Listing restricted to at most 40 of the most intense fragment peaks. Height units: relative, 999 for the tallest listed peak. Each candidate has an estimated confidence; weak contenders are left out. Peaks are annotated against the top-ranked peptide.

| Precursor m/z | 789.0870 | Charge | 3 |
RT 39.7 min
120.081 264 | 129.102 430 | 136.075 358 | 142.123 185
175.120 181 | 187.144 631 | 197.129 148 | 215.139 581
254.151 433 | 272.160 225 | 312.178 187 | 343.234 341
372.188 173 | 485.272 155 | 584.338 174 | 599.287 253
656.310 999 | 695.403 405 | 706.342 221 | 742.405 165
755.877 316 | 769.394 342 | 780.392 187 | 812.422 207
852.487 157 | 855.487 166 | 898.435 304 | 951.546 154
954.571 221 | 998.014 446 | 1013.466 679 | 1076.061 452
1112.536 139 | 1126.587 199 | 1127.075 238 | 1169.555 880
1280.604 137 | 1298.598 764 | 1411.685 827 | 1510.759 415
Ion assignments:
mz,ion
656.31,y6
1169.56,y11
1411.69,y13
1298.60,y12
1013.47,y9
187.14,a2
215.14,b2
1076.06,y21^2
998.01,y19^2
254.15,b3-18
1510.76,y14
769.39,y7
755.88,y14^2
898.44,y8
599.29,y5
272.16,b3
706.34,y13^2
954.57,b10
812.42,y15^2
1126.59,y22^2
312.18,y2
175.12,y1
372.19,GSNL internal
855.49,b9
742.41,b8
197.13,b2-18
1112.54,y10
1280.60,y12-18
Likeliest peptide: ITGVGSNLLVIEGVDELGGTEHR
Assignment confidence: 99%
Modified residues: none
Molecular formula: C101H169N29O36
Calculated monoisotopic mass: 2364.2285 Da
Error: +4.5 ppm
Matched intensity: 78%
Backbone bonds with an ion: 17 of 22
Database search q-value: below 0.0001
From protein: UDP-N-acetylglucosamine 1-carboxyvinyltransferase (murA, F0REH6)
Position in protein: 212-234
Organism: Cellulophaga lytica

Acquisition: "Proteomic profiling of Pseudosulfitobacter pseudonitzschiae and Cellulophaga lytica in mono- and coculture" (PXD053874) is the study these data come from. The study's record names Cellulophaga lytica and Pseudosulfitobacter pseudonitzschiae. The sample: material: cells from agar colonies; medium: RMAR agar (1.2% agar). The digest was prepared with trypsin. Acquired on Orbitrap Exploris 480 with HCD.